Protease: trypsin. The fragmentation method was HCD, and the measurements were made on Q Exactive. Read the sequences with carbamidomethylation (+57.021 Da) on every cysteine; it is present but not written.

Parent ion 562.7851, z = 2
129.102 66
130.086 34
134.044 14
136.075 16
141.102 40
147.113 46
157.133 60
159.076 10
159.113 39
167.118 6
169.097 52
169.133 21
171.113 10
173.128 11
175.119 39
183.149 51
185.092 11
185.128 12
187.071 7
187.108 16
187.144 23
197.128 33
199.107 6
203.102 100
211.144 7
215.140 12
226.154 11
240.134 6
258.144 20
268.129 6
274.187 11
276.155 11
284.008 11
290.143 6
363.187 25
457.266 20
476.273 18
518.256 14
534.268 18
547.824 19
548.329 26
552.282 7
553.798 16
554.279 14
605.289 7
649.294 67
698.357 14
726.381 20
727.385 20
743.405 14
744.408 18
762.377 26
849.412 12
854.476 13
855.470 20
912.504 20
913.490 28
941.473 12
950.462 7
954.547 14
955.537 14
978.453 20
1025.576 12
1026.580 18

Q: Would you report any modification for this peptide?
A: No, there is none to report.

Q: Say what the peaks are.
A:
| m/z | ion |
|---|---|
| 147.113 | y1 |
| 276.155 | y2 |
| 363.187 | y3 |
| 476.273 | y4 |
| 534.268 | b4 |
| 649.294 | b5 |
| 762.377 | b6 |
| 849.412 | b7 |
| 978.453 | b8 |
| 129.102 | y1-H2O |
| 130.086 | y1-NH3 |
| 258.144 | y2-H2O |
| 950.462 | a8 |

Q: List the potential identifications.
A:
1. RTFEDISEK (99%)

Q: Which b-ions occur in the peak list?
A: b4, b5, b6, b7 and b8.

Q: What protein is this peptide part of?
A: Glutathione synthetase (GSS, P48637), residues 237 to 245.